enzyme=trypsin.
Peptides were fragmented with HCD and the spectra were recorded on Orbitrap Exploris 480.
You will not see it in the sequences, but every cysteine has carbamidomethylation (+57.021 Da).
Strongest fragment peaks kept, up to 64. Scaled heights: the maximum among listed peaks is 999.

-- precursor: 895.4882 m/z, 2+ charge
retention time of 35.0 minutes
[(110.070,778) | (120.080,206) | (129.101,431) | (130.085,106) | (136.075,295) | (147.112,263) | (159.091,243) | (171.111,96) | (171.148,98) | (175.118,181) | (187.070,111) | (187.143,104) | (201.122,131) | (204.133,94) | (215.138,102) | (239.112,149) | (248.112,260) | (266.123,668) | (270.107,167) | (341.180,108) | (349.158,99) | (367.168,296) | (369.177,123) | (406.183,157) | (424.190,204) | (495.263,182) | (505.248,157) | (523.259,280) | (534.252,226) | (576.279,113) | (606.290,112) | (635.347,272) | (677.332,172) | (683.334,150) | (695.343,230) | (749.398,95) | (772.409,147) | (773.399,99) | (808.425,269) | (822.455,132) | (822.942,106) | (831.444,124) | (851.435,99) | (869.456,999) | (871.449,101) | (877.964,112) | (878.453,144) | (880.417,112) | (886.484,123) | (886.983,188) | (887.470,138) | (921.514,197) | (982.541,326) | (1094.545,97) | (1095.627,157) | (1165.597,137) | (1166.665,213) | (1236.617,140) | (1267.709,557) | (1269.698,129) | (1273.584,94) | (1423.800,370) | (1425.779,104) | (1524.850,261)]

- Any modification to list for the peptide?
  Modifications to report: none.

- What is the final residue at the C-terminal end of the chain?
  K, that is, lysine.

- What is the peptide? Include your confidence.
  * GAHTGVTAILPHGGNLFK (99%)

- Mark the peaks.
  {"147.112": "y1", "635.347": "y6", "772.409": "y7", "869.456": "y8", "982.541": "y9", "1095.627": "y10", "1166.665": "y11", "1267.709": "y12", "1423.800": "y14", "1524.850": "y15", "266.123": "b3", "367.168": "b4", "424.190": "b5", "523.259": "b6", "695.343": "b8", "808.425": "b9", "921.514": "b10", "129.101": "y1-H2O", "130.085": "y1-NH3", "822.455": "y16-H2O++", "822.942": "y16-NH3++", "248.112": "b3-H2O", "349.158": "b4-H2O", "406.183": "b5-H2O", "505.248": "b6-H2O", "606.290": "b7-H2O", "677.332": "b8-H2O", "495.263": "a6", "886.484": "precursor-H2O++", "201.122": "int(VT)", "239.112": "int(HT)", "110.070": "H immonium", "120.080": "F immonium", "886.983": "precursor-H2O++ isotope"}

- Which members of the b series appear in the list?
  b3, b4, b5, b6, b8, b9 and b10.

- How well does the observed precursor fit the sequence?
  The error is -0.9 ppm, given a calculated m/z of 895.4890.